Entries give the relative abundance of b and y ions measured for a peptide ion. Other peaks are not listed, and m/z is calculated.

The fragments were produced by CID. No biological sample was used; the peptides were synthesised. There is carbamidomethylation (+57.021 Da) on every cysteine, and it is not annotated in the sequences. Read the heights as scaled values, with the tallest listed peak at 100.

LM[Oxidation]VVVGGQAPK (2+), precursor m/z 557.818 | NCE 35
244.1656:30 = y2
261.1267:41 = b2
315.2027:10 = y3
360.1952:36 = b3
378.2242:2 = y8(2+)
427.7584:2 = y9(2+)
443.2613:3 = y4
459.2636:52 = b4
500.2827:17 = y5
501.2761:14 = y10(2+)
615.3535:6 = b6
656.3726:81 = y7
672.3749:2 = b7
755.4410:62 = y8
800.4335:8 = b8
854.5094:100 = y9
871.4706:17 = b9
968.5234:2 = b10

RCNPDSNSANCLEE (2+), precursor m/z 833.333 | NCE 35
277.1030:2 = y2
317.1390:2 = b2
390.1871:3 = y3
431.1820:9 = b3
528.2347:1 = b4
550.2177:8 = y4
558.7280:2 = b10(2+)
638.7433:9 = b11(2+)
643.2617:13 = b5
664.2607:11 = y5
695.2853:25 = b12(2+)
730.2937:8 = b6
735.2978:5 = y6
759.8066:100 = b13(2+)
822.3298:3 = y7
844.3366:13 = b7
931.3687:8 = b8
936.3727:5 = y8
1002.4058:24 = b9
1023.4048:7 = y9
1116.4487:16 = b10
1235.4845:13 = y11
1276.4794:12 = b11
1349.5273:2 = y12
1389.5634:21 = b12

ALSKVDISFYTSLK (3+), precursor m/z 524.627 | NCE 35
185.1284:6 = b2
306.1736:6 = y5(2+)
347.2289:4 = y3
364.2211:3 = b7(2+)
379.7078:29 = y6(2+)
400.2554:2 = b4
407.7371:18 = b8(2+)
423.2238:31 = y7(2+)
448.2766:16 = y4
479.7658:3 = y8(2+)
481.2713:10 = b9(2+)
562.8030:8 = b10(2+)
611.3399:49 = y5
613.3268:5 = b11(2+)
614.3508:6 = b6
650.8610:1 = y11(2+)
694.3770:100 = y12(2+)
713.3848:1 = b13(2+)
727.4349:18 = b7
750.9191:3 = y13(2+)
758.4083:28 = y6
814.4669:16 = b8
845.4404:9 = y7
961.5353:5 = b9